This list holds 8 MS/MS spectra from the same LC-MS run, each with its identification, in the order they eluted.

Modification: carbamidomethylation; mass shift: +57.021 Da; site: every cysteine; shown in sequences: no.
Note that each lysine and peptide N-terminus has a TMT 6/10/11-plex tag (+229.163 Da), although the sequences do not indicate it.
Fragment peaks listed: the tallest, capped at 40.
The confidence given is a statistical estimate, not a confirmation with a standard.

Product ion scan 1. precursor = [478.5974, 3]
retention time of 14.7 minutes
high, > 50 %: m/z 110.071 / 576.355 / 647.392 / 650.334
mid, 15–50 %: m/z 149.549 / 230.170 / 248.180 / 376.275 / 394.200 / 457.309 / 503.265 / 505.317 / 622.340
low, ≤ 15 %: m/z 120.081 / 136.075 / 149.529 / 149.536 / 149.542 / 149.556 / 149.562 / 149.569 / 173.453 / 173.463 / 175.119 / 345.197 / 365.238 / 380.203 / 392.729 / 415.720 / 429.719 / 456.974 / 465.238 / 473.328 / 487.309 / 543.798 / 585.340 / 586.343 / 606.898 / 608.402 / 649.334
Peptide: DTGFHAAEK
Est. probability: 0.99
Modifications: only the fixed ones
Assigned peaks: 110.071 is immonium H; 120.081 is immonium F; 230.170 is whole tag; 345.197 is b1; 376.275 is y1; 392.729 is y5^2; 394.200 is b5^2; 429.719 is b6^2; 465.238 is b7^2; 487.309 is y2-H2O; 503.265 is b3; 505.317 is y2; 576.355 is y3; 622.340 is a4; 647.392 is y4; 650.334 is b4

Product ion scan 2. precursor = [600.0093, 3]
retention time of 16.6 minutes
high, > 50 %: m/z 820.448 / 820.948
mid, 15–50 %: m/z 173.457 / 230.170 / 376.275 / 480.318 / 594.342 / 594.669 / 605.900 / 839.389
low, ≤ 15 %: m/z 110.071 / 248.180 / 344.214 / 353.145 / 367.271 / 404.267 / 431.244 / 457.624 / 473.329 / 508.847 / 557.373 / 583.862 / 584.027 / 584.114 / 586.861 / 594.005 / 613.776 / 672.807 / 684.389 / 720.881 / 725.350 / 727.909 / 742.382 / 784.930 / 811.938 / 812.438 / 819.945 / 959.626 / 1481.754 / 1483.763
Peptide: NSYMNPEKK
Est. probability: 0.99
Modifications: only the fixed ones
Assigned peaks: 230.170 is whole tag; 344.214 is b1; 367.271 is y2^2; 376.275 is y1; 431.244 is b2; 480.318 is y4^2; 594.005 is precursor-H2O^3; 594.342 is precursor-NH3^3; 684.389 is y7^2; 725.350 is b4; 727.909 is y8^2; 839.389 is b5; 959.626 is y4

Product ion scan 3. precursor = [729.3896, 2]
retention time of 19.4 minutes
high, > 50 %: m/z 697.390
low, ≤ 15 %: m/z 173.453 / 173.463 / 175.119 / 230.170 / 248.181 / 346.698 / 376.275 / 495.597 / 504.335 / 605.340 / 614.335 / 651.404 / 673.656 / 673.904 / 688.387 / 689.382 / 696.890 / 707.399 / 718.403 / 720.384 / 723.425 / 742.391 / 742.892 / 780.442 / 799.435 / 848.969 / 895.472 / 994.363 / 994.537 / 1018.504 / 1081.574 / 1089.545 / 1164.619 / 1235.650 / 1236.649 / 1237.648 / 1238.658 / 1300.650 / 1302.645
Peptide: M[Oxidation]SVDEFQK
Est. probability: 0.90
Modifications: oxidation on M1
Assigned peaks: 230.170 is whole tag; 376.275 is y1; 504.335 is y2; 614.335 is b4-CH4SO; 651.404 is y3; 697.390 is precursor-CH4SO^2; 720.384 is precursor-H2O^2; 780.442 is y4; 895.472 is y5; 994.537 is y6; 1018.504 is b7-CH4SO; 1081.574 is y7

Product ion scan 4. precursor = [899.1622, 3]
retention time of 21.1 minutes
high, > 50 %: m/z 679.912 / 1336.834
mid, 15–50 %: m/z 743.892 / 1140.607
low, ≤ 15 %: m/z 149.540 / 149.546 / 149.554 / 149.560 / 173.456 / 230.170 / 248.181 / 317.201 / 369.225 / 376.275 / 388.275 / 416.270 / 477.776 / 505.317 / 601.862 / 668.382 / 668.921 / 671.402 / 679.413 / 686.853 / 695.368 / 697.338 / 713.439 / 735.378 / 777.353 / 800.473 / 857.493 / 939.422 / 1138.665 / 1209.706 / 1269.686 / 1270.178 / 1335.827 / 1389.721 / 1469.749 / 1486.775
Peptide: SVPTVSGPLAAPPPEQEGVQRPPR
Est. probability: 0.90
Modifications: only the fixed ones
Assigned peaks: 230.170 is whole tag; 317.201 is b1; 369.225 is y3; 388.275 is a2; 416.270 is b2; 686.853 is y12-NH3^2; 695.368 is y12^2; 713.439 is b5; 735.378 is y13-NH3^2; 743.892 is y13^2; 800.473 is b6; 857.493 is b7; 1138.665 is b10; 1140.607 is y22^2; 1209.706 is b11; 1389.721 is y12; 1469.749 is y13-NH3; 1486.775 is y13

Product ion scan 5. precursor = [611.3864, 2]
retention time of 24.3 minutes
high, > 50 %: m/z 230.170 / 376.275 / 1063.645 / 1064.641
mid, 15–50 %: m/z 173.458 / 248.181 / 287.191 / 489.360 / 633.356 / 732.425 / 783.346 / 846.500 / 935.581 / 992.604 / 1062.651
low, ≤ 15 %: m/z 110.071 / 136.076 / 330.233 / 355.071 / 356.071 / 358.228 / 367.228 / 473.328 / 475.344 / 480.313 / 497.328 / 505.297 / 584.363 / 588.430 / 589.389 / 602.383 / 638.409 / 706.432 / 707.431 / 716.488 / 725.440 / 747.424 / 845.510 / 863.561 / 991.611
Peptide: GPLSYVK
Est. probability: 0.99
Modifications: only the fixed ones
Assigned peaks: 136.076 is immonium Y; 230.170 is whole tag; 287.191 is b1; 376.275 is y1; 475.344 is y2; 497.328 is b3; 584.363 is b4; 602.383 is precursor-H2O^2; 638.409 is y3; 707.431 is y4-H2O; 725.440 is y4; 747.424 is b5; 846.500 is b6; 935.581 is y6

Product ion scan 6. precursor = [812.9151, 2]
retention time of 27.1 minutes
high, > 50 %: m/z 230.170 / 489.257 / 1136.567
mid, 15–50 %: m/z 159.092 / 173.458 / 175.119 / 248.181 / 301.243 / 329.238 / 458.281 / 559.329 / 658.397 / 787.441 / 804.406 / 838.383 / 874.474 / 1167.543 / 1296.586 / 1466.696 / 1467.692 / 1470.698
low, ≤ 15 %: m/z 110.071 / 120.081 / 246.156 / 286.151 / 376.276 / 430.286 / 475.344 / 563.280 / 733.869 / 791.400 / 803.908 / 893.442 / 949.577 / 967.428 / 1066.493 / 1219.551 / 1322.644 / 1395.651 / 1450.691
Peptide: VETVESFDWQR
Est. probability: 0.99
Modifications: only the fixed ones
Assigned peaks: 120.081 is immonium F; 159.092 is immonium W; 175.119 is y1; 230.170 is whole tag; 286.151 is y2-NH3; 301.243 is a1; 329.238 is b1; 430.286 is a2; 458.281 is b2; 489.257 is y3; 559.329 is b3; 658.397 is b4; 787.441 is b5; 803.908 is precursor-H2O^2; 804.406 is precursor-NH3^2; 838.383 is y6; 874.474 is b6; 967.428 is y7; 1066.493 is y8; 1136.567 is b8; 1167.543 is y9; 1296.586 is y10; 1322.644 is b9

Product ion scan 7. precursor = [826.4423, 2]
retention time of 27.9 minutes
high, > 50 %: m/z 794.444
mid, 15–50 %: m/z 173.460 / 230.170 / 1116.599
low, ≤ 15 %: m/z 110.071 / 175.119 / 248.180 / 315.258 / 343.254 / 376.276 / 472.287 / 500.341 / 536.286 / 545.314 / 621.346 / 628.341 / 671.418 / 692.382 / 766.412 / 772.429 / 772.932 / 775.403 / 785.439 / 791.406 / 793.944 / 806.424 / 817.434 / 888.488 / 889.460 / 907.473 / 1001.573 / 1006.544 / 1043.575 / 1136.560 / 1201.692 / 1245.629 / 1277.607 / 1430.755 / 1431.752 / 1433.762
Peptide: LSDETLIDIM[Oxidation]TR
Est. probability: 0.99
Modifications: oxidation on M10
Assigned peaks: 175.119 is y1; 230.170 is whole tag; 315.258 is a1; 343.254 is b1; 472.287 is y4-CH4SO; 536.286 is y4; 545.314 is b3; 775.403 is b5; 794.444 is precursor-CH4SO^2; 817.434 is precursor-H2O^2; 888.488 is b6; 1001.573 is b7; 1043.575 is y9-CH4SO; 1116.599 is b8; 1245.629 is y11-CH4SO

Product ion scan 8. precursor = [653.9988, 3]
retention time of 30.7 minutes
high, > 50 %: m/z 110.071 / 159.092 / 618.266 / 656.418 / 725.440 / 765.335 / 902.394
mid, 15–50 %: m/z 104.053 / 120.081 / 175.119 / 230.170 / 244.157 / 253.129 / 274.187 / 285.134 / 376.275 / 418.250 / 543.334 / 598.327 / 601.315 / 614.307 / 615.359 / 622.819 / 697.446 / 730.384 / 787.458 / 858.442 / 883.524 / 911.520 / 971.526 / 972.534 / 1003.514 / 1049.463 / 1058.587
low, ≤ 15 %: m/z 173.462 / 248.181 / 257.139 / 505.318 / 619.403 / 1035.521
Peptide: TSPPLWFHFPCADR
Est. probability: 0.99
Modifications: only the fixed ones
Assigned peaks: 110.071 is immonium H; 120.081 is immonium F; 159.092 is immonium W; 175.119 is y1; 230.170 is whole tag; 257.139 is internal-FH-CO; 285.134 is internal-FH; 418.250 is b2; 598.327 is b8^2; 618.266 is y5; 697.446 is a5; 725.440 is b5; 765.335 is y6; 883.524 is a6; 902.394 is y7; 911.520 is b6; 1049.463 is y8; 1058.587 is b7

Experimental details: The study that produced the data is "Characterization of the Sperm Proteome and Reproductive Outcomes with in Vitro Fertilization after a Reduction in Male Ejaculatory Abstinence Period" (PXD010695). The biological material was derived from Homo sapiens. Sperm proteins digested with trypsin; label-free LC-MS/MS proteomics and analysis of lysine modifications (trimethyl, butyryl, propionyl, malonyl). Recorded for this sample: material: sperm from semen; clinical group: normal. For digestion, trypsin was used. The fragmentation method was HCD, and the measurements were made on Orbitrap Fusion.